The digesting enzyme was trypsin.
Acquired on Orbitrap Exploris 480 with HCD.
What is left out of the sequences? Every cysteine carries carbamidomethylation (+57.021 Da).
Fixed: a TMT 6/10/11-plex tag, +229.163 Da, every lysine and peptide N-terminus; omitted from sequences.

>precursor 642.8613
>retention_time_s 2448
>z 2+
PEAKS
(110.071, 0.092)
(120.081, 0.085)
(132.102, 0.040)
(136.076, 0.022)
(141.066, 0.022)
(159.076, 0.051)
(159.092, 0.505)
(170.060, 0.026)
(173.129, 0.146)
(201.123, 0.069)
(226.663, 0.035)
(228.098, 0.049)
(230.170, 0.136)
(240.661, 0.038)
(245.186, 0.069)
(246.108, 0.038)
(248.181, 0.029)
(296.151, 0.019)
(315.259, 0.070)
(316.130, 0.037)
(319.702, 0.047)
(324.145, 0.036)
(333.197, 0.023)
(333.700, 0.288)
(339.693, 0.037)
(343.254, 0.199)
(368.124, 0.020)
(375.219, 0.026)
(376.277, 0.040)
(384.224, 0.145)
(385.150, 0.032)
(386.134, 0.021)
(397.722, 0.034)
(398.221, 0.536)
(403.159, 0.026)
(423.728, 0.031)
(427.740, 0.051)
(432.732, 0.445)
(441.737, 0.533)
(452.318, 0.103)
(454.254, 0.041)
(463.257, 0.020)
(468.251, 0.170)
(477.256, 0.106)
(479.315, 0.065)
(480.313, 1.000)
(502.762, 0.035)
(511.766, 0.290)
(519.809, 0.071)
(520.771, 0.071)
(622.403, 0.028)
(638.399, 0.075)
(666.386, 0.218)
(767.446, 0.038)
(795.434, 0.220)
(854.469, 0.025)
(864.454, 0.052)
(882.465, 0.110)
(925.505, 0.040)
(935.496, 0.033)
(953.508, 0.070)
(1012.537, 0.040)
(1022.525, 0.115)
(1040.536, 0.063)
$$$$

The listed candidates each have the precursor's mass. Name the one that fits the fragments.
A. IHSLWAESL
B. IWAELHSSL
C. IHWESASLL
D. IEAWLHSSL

Option C.

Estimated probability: 99%
Ions assigned:
ion	m/z
imm(H)	110.071
y1	132.102
SA-H2O internal	141.066
SA internal	159.076
imm(W)	159.092
SL-CO internal	173.129
SL internal	201.123
SAS-H2O internal	228.098
cleaved tag	230.170
y2	245.186
SAS internal	246.108
HW-CO internal	296.151
a1	315.259
WE internal	316.130
HW internal	324.145
b1	343.254
WES-H2O internal	385.150
b4 2+	398.221
WES internal	403.159
b5-H2O 2+	432.732
b5 2+	441.737
a2	452.318
b6-H2O 2+	468.251
b6 2+	477.256
b2	480.313
b7-H2O 2+	511.766
b7 2+	520.771
a3	638.399
b3	666.386
b4	795.434
a5	854.469
b5-H2O	864.454
b5	882.465
a6	925.505
b6-H2O	935.496
b6	953.508
a7	1012.537
b7-H2O	1022.525
b7	1040.536